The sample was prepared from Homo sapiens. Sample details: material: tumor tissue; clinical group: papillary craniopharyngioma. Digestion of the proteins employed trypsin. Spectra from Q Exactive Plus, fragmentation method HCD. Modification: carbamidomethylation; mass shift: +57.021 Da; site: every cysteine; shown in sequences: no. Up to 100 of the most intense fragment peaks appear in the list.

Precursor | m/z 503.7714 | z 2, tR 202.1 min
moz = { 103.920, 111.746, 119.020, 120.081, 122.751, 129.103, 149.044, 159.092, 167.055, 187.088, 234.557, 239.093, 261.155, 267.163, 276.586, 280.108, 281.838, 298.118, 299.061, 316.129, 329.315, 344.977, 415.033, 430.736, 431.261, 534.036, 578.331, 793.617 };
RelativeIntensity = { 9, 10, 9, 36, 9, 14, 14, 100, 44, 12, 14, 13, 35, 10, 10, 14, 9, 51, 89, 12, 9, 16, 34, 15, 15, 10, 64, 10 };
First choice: [+42.0106]-SWLFGINK - 99%
Modifications: acetylation on the N-terminus
Theoretical neutral mass: 1005.5284 Da
Bonds covered: 4 of 7
From protein: ATPase family AAA domain-containing protein 3A (ATAD3A, Q9NVI7)
Neutral mass: 1005.528 Da
Residues the ladder does not order: S1-W2, G5-I6, N7-K8
Fragment annotation:
  120.08 immonium F
  129.10 y1-18
  159.09 immonium W
  261.16 y2
  298.12 b2-18
  316.13 b2
  430.74 y7-17(2+)
  431.26 y4
  578.33 y5